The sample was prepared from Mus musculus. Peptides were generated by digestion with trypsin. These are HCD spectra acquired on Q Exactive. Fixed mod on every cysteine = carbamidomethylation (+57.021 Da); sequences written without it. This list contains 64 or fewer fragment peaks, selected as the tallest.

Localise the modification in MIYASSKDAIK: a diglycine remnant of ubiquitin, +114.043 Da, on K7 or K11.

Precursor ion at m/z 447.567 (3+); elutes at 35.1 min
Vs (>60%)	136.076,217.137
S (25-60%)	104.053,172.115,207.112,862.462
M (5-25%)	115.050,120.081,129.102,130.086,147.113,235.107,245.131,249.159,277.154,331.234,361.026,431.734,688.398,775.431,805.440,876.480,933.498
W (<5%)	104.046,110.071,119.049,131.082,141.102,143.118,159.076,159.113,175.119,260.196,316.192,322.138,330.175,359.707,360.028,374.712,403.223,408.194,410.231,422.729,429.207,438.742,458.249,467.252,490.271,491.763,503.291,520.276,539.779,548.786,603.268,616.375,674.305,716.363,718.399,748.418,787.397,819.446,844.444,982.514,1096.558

The peptide is MIYASSK[GG]DAIK; the site is K7. For y1 at 147.113, y2 at 260.196 and y3 at 331.234, K7 gives a match and placement on K11 gives none.

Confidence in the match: firm
Peak annotations: 147.113 is y1 +K, 260.196 is y2 +I, 331.234 is y3 +A, 688.398 is y5 +K[GG]D, 775.431 is y6 +S, 862.462 is y7 +S, 431.734 is y7++, 933.498 is y8 +A, 467.252 is y8++, 1096.558 is y9 +Y, 548.786 is y9++, 245.131 is b2 +MI, 408.194 is b3 +Y, 129.102 is y1-H2O, 130.086 is y1-NH3, 844.444 is y7-H2O, 422.729 is y7-H2O++, 458.249 is y8-H2O++, 539.779 is y9-H2O++, 217.137 is a2, 131.082 is internal AS-CO, 159.076 is internal AS, 207.112 is internal YA-CO, 235.107 is internal YA, 249.159 is internal IY-CO, 277.154 is internal IY, 322.138 is internal YAS, 330.175 is internal SK[GG], 429.207 is internal K[GG]DA, 104.053 is Imm-M, 136.076 is Imm-Y